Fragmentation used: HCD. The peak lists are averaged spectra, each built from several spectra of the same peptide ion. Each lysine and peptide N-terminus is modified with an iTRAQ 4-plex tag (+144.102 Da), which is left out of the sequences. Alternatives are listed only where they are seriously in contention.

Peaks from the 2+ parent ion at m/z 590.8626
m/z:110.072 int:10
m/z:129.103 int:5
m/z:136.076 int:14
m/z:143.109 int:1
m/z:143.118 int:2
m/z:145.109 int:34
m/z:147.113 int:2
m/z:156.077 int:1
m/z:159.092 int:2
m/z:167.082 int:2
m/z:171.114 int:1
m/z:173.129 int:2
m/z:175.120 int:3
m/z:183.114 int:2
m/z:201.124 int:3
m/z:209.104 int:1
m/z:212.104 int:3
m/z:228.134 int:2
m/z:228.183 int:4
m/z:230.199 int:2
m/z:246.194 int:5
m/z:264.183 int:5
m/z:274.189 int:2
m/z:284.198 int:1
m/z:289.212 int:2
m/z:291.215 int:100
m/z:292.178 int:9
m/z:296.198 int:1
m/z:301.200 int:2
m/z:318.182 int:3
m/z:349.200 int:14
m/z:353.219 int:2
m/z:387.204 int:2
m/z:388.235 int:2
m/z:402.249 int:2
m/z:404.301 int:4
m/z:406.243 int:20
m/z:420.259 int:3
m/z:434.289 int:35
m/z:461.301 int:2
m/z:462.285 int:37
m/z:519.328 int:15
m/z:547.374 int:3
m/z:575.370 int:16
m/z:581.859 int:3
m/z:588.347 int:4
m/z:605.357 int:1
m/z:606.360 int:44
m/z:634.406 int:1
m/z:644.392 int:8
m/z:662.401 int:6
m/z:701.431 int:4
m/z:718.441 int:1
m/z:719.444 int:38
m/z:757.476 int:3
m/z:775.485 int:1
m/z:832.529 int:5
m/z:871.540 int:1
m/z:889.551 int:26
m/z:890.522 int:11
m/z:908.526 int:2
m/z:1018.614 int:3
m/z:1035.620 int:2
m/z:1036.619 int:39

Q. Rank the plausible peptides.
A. FGILSLDK
Estimated confidence: confident, 99%

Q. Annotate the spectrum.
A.
  291.215 y1
  406.243 y2
  519.328 y3
  606.360 y4
  719.444 y5
  832.529 y6
  889.551 y7
  292.178 b1
  349.200 b2
  462.285 b3
  575.370 b4
  662.401 b5
  775.485 b6
  274.189 y1-NH3
  388.235 y2-H2O
  588.347 y4-H2O
  701.431 y5-H2O
  871.540 y7-H2O
  644.392 b5-H2O
  757.476 b6-H2O
  264.183 a1
  434.289 a3
  547.374 a4
  634.406 a5
  581.859 p-H2O(2+)
  143.118 int(GI-CO)
  171.114 int(GI)
  173.129 int(LS-CO)
  183.114 int(LS-H2O)
  201.124 int(LS)
  284.198 int(GIL)
  145.109 intact tag

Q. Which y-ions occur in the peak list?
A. y1, y2, y3, y4, y5, y6 and y7.